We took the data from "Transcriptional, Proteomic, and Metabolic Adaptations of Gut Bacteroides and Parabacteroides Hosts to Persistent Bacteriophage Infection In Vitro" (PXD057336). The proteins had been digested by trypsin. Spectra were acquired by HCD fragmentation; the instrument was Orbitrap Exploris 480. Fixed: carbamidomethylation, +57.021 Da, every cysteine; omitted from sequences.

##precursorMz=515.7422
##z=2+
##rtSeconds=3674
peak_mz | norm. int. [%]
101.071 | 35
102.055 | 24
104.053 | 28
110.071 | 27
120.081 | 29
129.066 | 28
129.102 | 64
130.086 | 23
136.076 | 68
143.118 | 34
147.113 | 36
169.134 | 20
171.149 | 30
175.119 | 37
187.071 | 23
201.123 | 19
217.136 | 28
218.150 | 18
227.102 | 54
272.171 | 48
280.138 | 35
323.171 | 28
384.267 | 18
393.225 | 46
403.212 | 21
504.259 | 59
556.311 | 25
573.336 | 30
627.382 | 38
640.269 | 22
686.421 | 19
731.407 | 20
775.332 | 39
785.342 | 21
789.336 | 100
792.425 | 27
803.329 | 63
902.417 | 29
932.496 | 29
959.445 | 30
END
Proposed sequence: AGLN(-nh3)GMTMPR, fair
Explained peaks: {"y7": 789.336, "y4": 504.259, "y2": 272.171, "y1": 175.119, "a2": 101.071, "y9": 959.445, "y8": 902.417, "immonium M": 104.053, "b2": 129.066, "y3": 403.212}